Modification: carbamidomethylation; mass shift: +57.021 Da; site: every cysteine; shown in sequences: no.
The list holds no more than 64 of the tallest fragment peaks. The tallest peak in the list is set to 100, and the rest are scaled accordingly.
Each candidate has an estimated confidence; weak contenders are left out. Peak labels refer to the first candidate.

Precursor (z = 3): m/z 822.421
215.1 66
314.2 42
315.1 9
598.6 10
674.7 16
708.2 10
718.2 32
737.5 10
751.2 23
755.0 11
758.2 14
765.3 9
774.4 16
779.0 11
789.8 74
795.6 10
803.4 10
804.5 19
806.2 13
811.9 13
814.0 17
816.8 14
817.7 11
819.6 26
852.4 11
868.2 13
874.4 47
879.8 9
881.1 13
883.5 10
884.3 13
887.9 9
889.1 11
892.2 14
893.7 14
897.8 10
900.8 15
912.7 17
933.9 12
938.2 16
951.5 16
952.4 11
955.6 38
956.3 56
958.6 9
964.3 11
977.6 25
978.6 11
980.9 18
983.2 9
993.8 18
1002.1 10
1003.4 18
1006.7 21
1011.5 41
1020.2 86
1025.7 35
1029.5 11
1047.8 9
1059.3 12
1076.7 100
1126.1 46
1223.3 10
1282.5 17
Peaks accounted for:
y10 1025.7
y12 +EQ 1282.5
y14++ +KH 774.4
y16++ +TV 874.4
y17++ +Y 956.3
y18++ +Q 1020.2
y19++ +I 1076.7
y20++ +V 1126.1
y20+++ 751.2
b2 +TL 215.1
b3 +V 314.2
b7 819.6
b14++ 806.2
y19+++ or b6 718.2
prec-H2O+++ 816.8
Best match: TLVIQYTVKHEQGIDCGGGYVK - good, 90%
Formula: C109H173N29O34S
Calculated mass: 2464.2420 Da
Cleavages seen: 10 of 21
Species: Caenorhabditis elegans
Observed mass: 2464.241 Da
Residues whose order the peaks leave open: T1-L2, K9-H10, E11-Q12, G13-I14, D15-K22

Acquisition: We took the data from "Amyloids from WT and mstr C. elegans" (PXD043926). The sample derives from Caenorhabditis elegans. Experimental condition: strain: N2; genotype: wild type; material: whole worms; time: young adult; extract: amyloid enrichment (water-recovered, NaCl-precipitated insoluble fraction). Enzyme: trypsin. MS2 spectra: HCD, acquired on Orbitrap Fusion Lumos. Fragments were measured at unit resolution, so match them within 0.5 m/z.